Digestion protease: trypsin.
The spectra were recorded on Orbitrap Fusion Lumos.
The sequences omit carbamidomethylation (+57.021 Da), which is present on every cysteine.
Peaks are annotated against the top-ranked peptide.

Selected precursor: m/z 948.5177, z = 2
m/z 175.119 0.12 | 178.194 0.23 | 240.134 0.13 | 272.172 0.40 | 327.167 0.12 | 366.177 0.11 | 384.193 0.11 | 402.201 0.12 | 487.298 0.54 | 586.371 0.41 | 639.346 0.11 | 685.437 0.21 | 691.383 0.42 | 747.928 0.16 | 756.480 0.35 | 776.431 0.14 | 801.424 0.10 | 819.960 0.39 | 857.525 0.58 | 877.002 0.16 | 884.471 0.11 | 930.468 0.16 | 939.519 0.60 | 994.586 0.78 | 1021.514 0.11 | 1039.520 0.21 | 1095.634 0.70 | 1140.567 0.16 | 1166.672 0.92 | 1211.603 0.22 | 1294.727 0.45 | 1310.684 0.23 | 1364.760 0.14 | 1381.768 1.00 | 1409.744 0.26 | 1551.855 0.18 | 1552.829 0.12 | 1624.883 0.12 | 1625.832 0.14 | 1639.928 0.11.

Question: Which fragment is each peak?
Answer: 175.119 y1; 240.134 b3-H2O; 272.172 y2; 327.167 b4-H2O; 384.193 b5-H2O; 402.201 b5; 487.298 y4; 586.371 y5; 639.346 y12-NH3++; 685.437 y6; 691.383 y13++; 747.928 y14++; 756.480 y7; 776.431 y15++; 801.424 b9; 819.960 y16++; 857.525 y8; 939.519 p-H2O++; 994.586 y9; 1021.514 b11-H2O; 1039.520 b11; 1095.634 y10; 1140.567 b12; 1166.672 y11; 1211.603 b13; 1294.727 y12; 1310.684 b14; 1364.760 y13-NH3; 1381.768 y13; 1409.744 b15; 1551.855 y15; 1624.883 b17

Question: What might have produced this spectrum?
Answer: GSLSGLSQATHTAVVSKPR, secure, 99%

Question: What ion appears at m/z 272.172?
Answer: m/z 272.172 represents y2, namely the last 2 residues (PR), charge 1+.

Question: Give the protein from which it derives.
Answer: Transmembrane and coiled-coil domains protein 2 (TMCC2, O75069), residues 408 to 426.